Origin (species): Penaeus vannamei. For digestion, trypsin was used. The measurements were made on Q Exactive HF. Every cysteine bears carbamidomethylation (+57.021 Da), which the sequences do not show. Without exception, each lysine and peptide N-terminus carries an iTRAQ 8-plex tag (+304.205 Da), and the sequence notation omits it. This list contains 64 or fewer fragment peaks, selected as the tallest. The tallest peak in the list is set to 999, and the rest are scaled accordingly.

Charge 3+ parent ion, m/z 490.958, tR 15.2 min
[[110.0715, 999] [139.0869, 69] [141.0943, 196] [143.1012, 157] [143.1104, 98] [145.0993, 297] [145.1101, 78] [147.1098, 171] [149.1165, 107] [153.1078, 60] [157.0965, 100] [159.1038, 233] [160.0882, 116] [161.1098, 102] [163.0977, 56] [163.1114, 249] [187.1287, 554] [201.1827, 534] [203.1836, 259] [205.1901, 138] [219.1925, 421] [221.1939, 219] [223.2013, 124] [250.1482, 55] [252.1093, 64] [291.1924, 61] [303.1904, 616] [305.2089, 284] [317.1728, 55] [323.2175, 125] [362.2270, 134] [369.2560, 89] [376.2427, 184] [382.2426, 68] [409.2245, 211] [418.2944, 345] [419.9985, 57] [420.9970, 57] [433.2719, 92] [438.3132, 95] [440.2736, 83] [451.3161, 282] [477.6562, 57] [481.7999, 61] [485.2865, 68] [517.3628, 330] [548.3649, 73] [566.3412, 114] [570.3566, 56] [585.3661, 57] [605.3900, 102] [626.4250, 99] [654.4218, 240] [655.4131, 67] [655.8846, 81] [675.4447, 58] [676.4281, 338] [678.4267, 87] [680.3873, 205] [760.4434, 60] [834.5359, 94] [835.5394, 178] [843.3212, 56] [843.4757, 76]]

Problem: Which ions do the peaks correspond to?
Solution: y1 +K = 451.3161 | y2 +D = 566.3412 | y3 +N = 680.3873 | y4(2+) +H = 409.2245 | b1 +L = 418.2944 | b2 +V = 517.3628 | b3 +H = 654.4218 | a3 = 626.4250 | p-NH3(3+) = 485.2865 | H immonium = 110.0715 | tag ion = 305.2089

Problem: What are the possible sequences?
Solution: LVHHNDK
Match confidence: near certain

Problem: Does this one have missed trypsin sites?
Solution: No.

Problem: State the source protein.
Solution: Putative cytosolic non-specific dipeptidase (C7M84_014210, A0A3R7PII9), residues 299 to 305 (shared; other genes: 1).

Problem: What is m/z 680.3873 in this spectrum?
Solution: m/z 680.3873 is y3: the last 3 residues (NDK), charge 1+.